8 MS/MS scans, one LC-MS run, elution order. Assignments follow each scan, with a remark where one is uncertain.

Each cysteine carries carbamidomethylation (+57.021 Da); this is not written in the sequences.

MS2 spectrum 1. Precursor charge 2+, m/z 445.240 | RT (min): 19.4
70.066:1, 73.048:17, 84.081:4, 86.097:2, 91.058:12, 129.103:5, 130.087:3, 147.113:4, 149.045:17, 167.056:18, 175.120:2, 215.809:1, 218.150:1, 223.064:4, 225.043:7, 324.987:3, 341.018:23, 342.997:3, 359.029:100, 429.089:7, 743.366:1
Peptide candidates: {"SDRVLGDK": "60%", "other": "40%"}
Ions assigned:
y1-H2O: 129.103
y1: 147.113
imm K-NH3: 84.081
y1-NH3: 130.087
imm L/I: 86.097
b7: 743.366

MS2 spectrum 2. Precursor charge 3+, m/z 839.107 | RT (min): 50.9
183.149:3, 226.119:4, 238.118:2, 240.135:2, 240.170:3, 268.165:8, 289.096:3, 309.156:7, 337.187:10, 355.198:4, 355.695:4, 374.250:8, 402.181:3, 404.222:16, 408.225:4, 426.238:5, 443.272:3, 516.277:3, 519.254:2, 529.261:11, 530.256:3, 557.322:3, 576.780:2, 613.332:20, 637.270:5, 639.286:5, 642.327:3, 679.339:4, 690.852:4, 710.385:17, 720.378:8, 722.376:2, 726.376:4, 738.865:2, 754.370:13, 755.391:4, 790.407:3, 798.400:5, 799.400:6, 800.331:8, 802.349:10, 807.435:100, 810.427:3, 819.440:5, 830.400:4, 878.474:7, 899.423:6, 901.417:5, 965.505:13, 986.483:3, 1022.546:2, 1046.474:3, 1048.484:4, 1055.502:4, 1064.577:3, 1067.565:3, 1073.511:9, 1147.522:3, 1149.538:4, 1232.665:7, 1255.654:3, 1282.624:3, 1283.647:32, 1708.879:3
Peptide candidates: {"KEEAAPTATSSPLPAVSAPPPPNTGK": "99%"}
Ions assigned:
y8: 807.435
b13: 1283.647
y6: 613.332
y7: 710.385
y8^2: 404.222
y10: 965.505
b5: 529.261
b11: 1073.511
int(PAV): 268.165
y13: 1232.665
int(PPN): 309.156
y9: 878.474
b8: 798.400
int(PAVSA): 426.238
b14^2: 690.852
b11-H2O: 1055.502
b15^2: 726.376
y7^2: 355.695
int(PAVS): 355.198
y11: 1064.577
b13^2: 642.327
y5: 516.277
y8-NH3: 790.407
b18: 1708.879
a13: 1255.654
b10: 986.483
b2-H2O: 240.135
b12-H2O^2: 576.780

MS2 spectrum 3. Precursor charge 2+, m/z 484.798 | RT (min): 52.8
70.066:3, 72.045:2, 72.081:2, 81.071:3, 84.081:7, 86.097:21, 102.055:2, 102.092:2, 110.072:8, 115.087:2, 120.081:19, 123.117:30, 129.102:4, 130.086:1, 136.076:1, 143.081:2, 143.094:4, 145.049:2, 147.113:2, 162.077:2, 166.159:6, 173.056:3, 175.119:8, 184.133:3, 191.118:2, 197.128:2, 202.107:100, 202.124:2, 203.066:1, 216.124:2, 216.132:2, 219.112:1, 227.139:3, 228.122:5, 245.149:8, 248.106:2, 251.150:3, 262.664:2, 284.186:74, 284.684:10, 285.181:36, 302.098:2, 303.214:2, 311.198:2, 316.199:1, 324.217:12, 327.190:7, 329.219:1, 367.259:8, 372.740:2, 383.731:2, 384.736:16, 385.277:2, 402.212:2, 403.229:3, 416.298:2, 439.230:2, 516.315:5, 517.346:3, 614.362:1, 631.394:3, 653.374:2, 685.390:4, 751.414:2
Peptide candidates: {"[-17.0265]-QLLNTLKR": "90%"}
Ions assigned:
imm L/I: 86.097
y1: 175.119
imm K-NH3: 84.081
y5: 631.394
y4: 517.346
a2: 197.128
y6^2: 372.740
y2: 303.214
y3: 416.298
y5-NH3: 614.362
y5^2: 316.199

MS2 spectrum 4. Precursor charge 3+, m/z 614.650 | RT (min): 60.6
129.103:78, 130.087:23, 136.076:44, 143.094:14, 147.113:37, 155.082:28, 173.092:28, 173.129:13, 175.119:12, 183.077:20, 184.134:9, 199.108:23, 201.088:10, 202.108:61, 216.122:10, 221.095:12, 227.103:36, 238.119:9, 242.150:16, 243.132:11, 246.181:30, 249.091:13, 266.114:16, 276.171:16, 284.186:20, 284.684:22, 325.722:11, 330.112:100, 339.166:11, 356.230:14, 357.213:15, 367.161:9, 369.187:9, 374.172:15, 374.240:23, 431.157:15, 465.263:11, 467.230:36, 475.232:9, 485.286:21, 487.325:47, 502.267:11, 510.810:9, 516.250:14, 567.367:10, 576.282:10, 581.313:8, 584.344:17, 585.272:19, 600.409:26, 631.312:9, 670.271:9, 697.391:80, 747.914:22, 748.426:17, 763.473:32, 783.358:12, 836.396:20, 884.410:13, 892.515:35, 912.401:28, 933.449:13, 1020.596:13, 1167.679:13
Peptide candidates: {"EAM[+15.9949]TPEFKEYIIQVK": "99%"}
Ions assigned:
b3-H2O: 330.112
y11^2: 697.391
y1-H2O: 129.103
y4: 487.325
imm Y: 136.076
y1: 147.113
int(PE): 227.103
y7: 892.515
y6: 763.473
y2: 246.181
a2: 173.092
y5: 600.409
int(TP): 199.108
y1-NH3: 130.087
y3: 374.240
y12^2: 747.914
b2-H2O: 183.077
y9^2: 584.344
int(IQ): 242.150
int(FK): 276.171
y3-NH3: 357.213
b4-H2O: 431.157
int(PEF): 374.172
y3-H2O: 356.230
int(M[+15.9949]T): 249.091
y9: 1167.679
int(M[+15.9949]T-CO): 221.095
int(PEFK): 502.267
b2: 201.088
int(PEFKE): 631.312
y8^2: 510.810

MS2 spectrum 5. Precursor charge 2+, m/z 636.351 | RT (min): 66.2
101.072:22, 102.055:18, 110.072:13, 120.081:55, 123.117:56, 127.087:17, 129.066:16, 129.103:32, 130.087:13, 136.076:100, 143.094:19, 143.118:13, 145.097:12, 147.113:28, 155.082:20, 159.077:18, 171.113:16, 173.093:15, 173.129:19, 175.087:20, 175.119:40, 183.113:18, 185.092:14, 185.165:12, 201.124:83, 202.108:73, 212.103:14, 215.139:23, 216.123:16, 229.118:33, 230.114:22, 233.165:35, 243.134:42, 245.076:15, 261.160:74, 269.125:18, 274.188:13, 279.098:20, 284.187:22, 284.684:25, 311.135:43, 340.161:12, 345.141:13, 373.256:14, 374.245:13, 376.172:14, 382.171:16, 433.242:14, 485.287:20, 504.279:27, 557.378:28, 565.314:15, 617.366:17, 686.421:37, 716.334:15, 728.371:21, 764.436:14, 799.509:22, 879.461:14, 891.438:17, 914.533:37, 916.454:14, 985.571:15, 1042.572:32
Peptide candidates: {"GATGADLEALVVR": "99%"}
Ions assigned:
y1: 175.119
y6: 686.421
y8: 914.533
y5: 557.378
y7: 799.509
b3: 230.114
a2: 101.072
b4-H2O: 269.125
imm E: 102.055
b2: 129.066
y9: 985.571
b3-H2O: 212.103
y3: 373.256
int(TGAD): 345.141
y2: 274.188
b5-H2O: 340.161
Probably co-isolated: EVYDFLASAGAK [z=2] - y1 147.113, b2 229.118, y5 433.242, y6 504.279, y7 617.366, y8 764.436, y9 879.461

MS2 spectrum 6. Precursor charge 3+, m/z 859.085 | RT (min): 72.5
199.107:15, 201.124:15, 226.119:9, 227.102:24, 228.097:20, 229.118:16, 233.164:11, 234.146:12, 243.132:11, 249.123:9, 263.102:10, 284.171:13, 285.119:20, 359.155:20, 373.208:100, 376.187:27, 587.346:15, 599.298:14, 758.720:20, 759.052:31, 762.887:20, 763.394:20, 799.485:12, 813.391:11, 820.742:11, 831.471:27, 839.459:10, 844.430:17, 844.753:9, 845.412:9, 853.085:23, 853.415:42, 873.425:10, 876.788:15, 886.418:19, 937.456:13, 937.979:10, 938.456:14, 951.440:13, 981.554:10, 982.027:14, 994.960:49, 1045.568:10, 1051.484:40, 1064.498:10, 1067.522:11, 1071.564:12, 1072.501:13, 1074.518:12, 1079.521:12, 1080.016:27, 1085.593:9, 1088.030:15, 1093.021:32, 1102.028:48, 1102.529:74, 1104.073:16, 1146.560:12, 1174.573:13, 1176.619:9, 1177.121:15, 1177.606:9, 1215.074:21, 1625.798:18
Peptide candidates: {"DADHDRLLDNIYRFEDLTPEK": "90%"}
Ions assigned:
y3: 373.208
b18^2+i: 1102.529
b16^2: 994.960
b18^2: 1102.028
prec-NH3^3: 853.415
b9: 1051.484
b18-H2O^2: 1093.021
y18^3+i: 759.052
prec-H2O^3: 853.085
b20^2: 1215.074
y12^2+i: 763.394
y12^2: 762.887
y18^3: 758.720
y4-NH3^2: 229.118
y5: 587.346
b15^2: 937.456
y20^3: 820.742
y7-H2O: 813.391

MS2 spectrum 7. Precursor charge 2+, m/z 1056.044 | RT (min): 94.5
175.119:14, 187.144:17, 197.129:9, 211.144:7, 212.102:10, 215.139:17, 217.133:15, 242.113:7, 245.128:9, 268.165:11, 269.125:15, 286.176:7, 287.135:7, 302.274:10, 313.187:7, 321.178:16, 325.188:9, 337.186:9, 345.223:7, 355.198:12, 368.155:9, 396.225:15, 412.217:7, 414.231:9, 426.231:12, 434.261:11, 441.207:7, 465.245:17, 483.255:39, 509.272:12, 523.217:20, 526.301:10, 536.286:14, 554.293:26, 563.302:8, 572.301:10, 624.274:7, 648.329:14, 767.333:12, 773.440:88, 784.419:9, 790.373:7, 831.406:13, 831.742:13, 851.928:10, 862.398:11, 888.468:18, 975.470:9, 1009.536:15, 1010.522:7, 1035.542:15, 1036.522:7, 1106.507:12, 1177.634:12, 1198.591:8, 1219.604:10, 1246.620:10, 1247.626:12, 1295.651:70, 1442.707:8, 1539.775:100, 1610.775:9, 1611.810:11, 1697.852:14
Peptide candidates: {"TLAGASAPFPYFDPLEISSK": "99%"}
Ions assigned:
y13: 1539.775
y7: 773.440
y11: 1295.651
b6-H2O: 483.255
b7-H2O: 554.293
int(PYFD): 523.217
y8: 888.468
b2: 215.139
a2: 187.144
y3: 321.178
b5-H2O: 396.225
int(PF-CO): 217.133
y9: 1035.542
y11^2: 648.329
y15: 1697.852
b3-H2O: 268.165
y4: 434.261
b7: 572.301
b5: 414.231
b4-H2O: 325.188
b2-H2O: 197.129
int(PF): 245.128
y5: 563.302
y12: 1442.707
y10: 1198.591
int(AGAS): 287.135
b3: 286.176
int(PL): 211.144
int(LAGA): 313.187

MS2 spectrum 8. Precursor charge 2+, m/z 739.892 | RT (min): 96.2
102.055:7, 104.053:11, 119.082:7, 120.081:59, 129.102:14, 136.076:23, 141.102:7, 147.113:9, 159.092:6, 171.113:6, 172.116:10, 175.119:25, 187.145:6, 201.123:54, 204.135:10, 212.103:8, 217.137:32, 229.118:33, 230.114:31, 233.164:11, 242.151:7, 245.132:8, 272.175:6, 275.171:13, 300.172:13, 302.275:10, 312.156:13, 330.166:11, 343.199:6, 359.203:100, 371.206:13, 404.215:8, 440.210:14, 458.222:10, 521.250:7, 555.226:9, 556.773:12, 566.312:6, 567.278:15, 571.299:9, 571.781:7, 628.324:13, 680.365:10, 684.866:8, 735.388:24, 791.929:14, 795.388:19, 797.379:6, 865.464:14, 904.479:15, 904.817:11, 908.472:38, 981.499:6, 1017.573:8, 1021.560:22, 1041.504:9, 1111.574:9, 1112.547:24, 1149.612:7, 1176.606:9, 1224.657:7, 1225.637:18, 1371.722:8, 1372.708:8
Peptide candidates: {"DLTQILDLYEAGK": "99%"}
Ions assigned:
a2: 201.123
y8: 908.472
b2: 229.118
imm Y: 136.076
y9: 1021.560
y7: 795.388
y5: 567.278
b4-H2O: 440.210
y1-H2O: 129.102
b3-H2O: 312.156
y3: 275.171
b3: 330.166
y6: 680.365
y2: 204.135
b4: 458.222
y1: 147.113
y4: 404.215
y10: 1149.612
imm E: 102.055
int(LTQ): 343.199

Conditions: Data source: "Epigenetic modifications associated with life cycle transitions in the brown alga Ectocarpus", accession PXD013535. The origin of the sample is Ectocarpus siliculosus. Recorded for this sample: strain: Ec32; material: histones from isolated nuclei; extract: acid-extracted histones, SDS-PAGE gel band, protease digest. Proteolytic enzyme: trypsin. Instrument = Q Exactive HF-X; fragmentation = HCD.